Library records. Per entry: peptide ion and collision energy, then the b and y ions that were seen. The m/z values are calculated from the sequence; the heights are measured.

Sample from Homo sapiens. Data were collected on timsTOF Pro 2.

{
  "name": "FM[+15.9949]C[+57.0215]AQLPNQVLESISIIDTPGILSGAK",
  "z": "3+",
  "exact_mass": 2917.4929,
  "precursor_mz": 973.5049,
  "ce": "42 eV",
  "mz": [295.1111, 362.2034, 455.1418, 475.2875, 526.1788, 654.2374, 742.4457, 767.3215, 843.4935, 958.5204, 1071.6045, 1106.4757, 1184.6885, 1205.5442, 1271.7206, 1318.6283, 1384.8046, 1471.8367],
  "h": [32, 35, 13, 76, 56, 58, 56, 28, 31, 38, 56, 53, 14, 14, 100, 31, 26, 35],
  "label": ["b(2)", "y(4)", "b(3)", "y(5)", "b(4)", "b(5)", "y(8)", "b(6)", "y(9)", "y(10)", "y(11)", "b(9)", "y(12)", "b(10)", "y(13)", "b(11)", "y(14)", "y(15)"]
}

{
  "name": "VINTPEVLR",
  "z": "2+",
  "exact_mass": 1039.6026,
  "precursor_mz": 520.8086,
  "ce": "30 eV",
  "mz": [213.1598, 288.2030, 327.2027, 387.2714, 428.2504, 516.3140, 613.3668, 714.4145, 828.4574, 941.5414],
  "h": [13, 36, 5, 26, 28, 20, 100, 32, 48, 22],
  "label": ["b(2)", "y(2)", "b(3)", "y(3)", "b(4)", "y(4)", "y(5)", "y(6)", "y(7)", "y(8)"]
}

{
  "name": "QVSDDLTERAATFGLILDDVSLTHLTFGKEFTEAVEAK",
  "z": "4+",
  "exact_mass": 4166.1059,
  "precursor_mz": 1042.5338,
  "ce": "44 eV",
  "mz": [446.2609, 517.2980, 576.3008, 593.7886, 604.8115, 644.3124, 646.3406, 658.3043, 678.3457, 746.3574, 747.3883, 802.8994, 894.4567, 904.4649, 1004.5229, 1044.4956, 1054.0571, 1080.5446, 1169.0841, 1225.6261, 1282.1681, 1355.6842, 1367.2209, 1604.7915],
  "h": [23, 83, 100, 15, 18, 74, 17, 17, 45, 53, 15, 38, 15, 32, 71, 30, 88, 56, 91, 82, 15, 64, 70, 53],
  "label": ["y(4)", "y(5)", "y(10)²⁺", "b(11)²⁺", "y(11)²⁺", "b(12)²⁺", "y(6)", "b(6)", "y(12)²⁺", "b(14)²⁺", "y(7)", "b(15)²⁺", "y(8)", "y(16)²⁺", "y(18)²⁺", "b(9)", "y(19)²⁺", "b(20)²⁺", "y(21)²⁺", "y(22)²⁺", "y(23)²⁺", "y(12)", "y(25)²⁺", "b(15)"]
}

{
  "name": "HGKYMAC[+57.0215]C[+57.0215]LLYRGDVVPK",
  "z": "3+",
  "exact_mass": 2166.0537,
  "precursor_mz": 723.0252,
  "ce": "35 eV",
  "mz": [244.1656, 323.1826, 343.2340, 442.3024, 486.2459, 523.8033, 561.2381, 580.3453, 614.3508, 617.2864, 660.3607, 770.4519, 777.3624, 841.4148, 863.3865, 912.9208, 922.9464, 933.5153, 962.4550, 986.9939, 1015.5046, 1159.6833],
  "h": [100, 52, 31, 9, 33, 63, 57, 10, 25, 32, 27, 48, 54, 37, 50, 84, 39, 9, 63, 50, 37, 38],
  "label": ["y(2)", "b(3)", "y(3)", "y(4)", "b(4)", "y(9)²⁺", "b(9)²⁺", "y(10)²⁺", "y(6)", "b(5)", "y(11)²⁺", "y(7)", "b(12)²⁺", "y(14)²⁺", "b(14)²⁺", "b(15)²⁺", "y(15)²⁺", "y(8)", "b(16)²⁺", "y(16)²⁺", "y(17)²⁺", "y(10)"]
}

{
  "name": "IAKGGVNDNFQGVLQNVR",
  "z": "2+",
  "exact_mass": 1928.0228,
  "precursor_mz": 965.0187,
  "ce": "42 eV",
  "mz": [313.2234, 370.2449, 388.2303, 427.2664, 516.2889, 526.3348, 629.3729, 640.3777, 728.4413, 755.4046, 785.4628, 869.4476, 913.5214, 1016.5160, 1144.5746, 1174.6327, 1289.6597, 1300.6644, 1403.7026, 1502.7710, 1616.8140],
  "h": [94, 28, 31, 32, 15, 15, 68, 100, 17, 33, 58, 85, 47, 15, 51, 54, 35, 33, 72, 64, 14],
  "label": ["b(3)", "b(4)", "y(3)", "b(5)", "y(4)", "b(6)", "y(5)", "b(7)", "y(6)", "b(8)", "y(7)", "b(9)", "y(8)", "b(10)", "b(11)", "y(10)", "y(11)", "b(13)", "y(12)", "y(13)", "y(15)"]
}

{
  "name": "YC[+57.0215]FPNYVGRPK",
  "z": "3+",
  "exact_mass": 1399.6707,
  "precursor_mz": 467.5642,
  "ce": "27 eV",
  "mz": [244.1656, 324.1013, 360.2136, 457.2881, 465.7614, 471.1697, 556.3566, 568.2224, 682.2654, 719.4199, 833.4628, 930.5156],
  "h": [11, 33, 35, 100, 22, 10, 58, 8, 15, 8, 19, 20],
  "label": ["y(2)", "b(2)", "y(6)²⁺", "y(4)", "y(8)²⁺", "b(3)", "y(5)", "b(4)", "b(5)", "y(6)", "y(7)", "y(8)"]
}

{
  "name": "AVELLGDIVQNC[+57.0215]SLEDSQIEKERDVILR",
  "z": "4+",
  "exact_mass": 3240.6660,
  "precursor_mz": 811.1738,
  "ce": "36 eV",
  "mz": [288.2030, 300.1554, 413.2395, 514.8142, 526.3235, 579.3355, 583.3450, 635.8775, 698.3719, 743.4229, 771.4835, 800.9363, 811.4560, 865.4576, 910.5244, 921.9996, 965.5156, 1045.5310, 1102.5524, 1166.5817, 1216.1160, 1272.6580, 1330.1714, 1358.6821],
  "h": [17, 63, 100, 49, 46, 29, 16, 6, 21, 16, 6, 29, 17, 30, 29, 6, 25, 21, 21, 30, 27, 7, 13, 13],
  "label": ["y(2)", "b(3)", "b(4)", "y(8)²⁺", "b(5)", "y(9)²⁺", "b(6)", "y(10)²⁺", "b(7)", "y(12)²⁺", "y(6)", "y(13)²⁺", "b(8)", "y(14)²⁺", "b(9)", "y(15)²⁺", "y(16)²⁺", "y(17)²⁺", "y(18)²⁺", "y(19)²⁺", "y(20)²⁺", "y(21)²⁺", "y(22)²⁺", "y(23)²⁺"]
}